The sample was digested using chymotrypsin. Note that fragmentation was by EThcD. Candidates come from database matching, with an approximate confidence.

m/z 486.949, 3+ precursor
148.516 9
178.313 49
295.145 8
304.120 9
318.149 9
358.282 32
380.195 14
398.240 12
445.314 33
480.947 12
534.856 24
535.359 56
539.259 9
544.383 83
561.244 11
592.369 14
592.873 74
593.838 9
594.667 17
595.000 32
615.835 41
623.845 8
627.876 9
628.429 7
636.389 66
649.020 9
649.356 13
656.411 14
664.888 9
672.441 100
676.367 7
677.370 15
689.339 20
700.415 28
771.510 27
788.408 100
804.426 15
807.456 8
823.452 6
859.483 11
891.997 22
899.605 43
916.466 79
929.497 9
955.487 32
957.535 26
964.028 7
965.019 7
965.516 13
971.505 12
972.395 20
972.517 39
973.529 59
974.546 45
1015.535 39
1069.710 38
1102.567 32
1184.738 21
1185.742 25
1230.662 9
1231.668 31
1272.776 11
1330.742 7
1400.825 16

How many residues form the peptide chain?
Number of residues: 13.

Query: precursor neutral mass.
The calculation (m/z − 1.00728) × 3 returns 1457.825 Da.

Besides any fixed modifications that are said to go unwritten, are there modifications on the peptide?
No modification to report.

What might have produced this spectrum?
LVKSVQVKLGDSW
Assignment confidence: 99%

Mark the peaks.
ion	m/z
y7	804.426
y11++	623.845
z5	561.244
z6	689.339
z7	788.408
z8	916.466
z9	1015.535
z10	1102.567
z11	1230.662
z11++	615.835
b12++	627.876
c3	358.282
c4	445.314
c5	544.383
c6	672.441
c7	771.510
c8	899.605
c10	1069.710
c10++	535.359
c11	1184.738
c11++	592.873
c12++	636.389
z11+H	1231.668
z12+H	1330.742
prec-H2O+++	480.947
c11 13C	1185.742

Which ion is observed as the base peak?
m/z 788.408 is z7: the last 7 residues (VKLGDSW), charge 1+.

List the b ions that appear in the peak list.
b12.

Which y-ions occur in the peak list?
y7 and y11.